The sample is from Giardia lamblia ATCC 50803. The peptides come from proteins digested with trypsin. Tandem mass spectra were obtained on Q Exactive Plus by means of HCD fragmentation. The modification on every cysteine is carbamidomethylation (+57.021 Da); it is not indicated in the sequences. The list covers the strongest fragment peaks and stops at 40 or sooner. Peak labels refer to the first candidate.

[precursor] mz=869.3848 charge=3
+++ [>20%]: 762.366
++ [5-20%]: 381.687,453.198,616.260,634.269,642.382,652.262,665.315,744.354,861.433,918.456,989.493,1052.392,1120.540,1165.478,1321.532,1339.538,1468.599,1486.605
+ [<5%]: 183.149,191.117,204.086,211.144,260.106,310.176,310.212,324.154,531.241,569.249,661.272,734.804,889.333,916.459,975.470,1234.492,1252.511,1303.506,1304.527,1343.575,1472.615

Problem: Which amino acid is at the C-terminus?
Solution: K (lysine).

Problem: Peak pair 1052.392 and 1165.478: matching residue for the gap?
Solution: A difference of 113.086 is observed; it matches leucine or isoleucine (L/I), residue mass 113.084.

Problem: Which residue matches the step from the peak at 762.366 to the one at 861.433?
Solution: gap=99.067; residue=valine (V); residue mass=99.068

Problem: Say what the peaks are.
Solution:
* 762.366 = y6+
* 918.456 = y8+
* 989.493 = y9+
* 1321.532 = b12-H2O+
* 1165.478 = b10+
* 1052.392 = b9+
* 453.198 = int(PPEE)
* 665.315 = y5+
* 744.354 = y6-H2O+
* 861.433 = y7+
* 1486.605 = b13+
* 1468.599 = b13-H2O+
* 1120.540 = y10+
* 1339.538 = b12+
* 616.260 = int(PPEEY)
* 381.687 = y6++
* 1234.492 = b11-H2O+
* 661.272 = b12-H2O++
* 889.333 = b8+
* 1252.511 = b11+
* 324.154 = y5-H2O++
* 191.117 = a2+
* 734.804 = b13-H2O++
* 260.106 = int(MAG)
* 310.176 = y2+

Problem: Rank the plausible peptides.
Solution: AFSESDHDYISSFMAGVPPEEYK
Probability correct: 0.99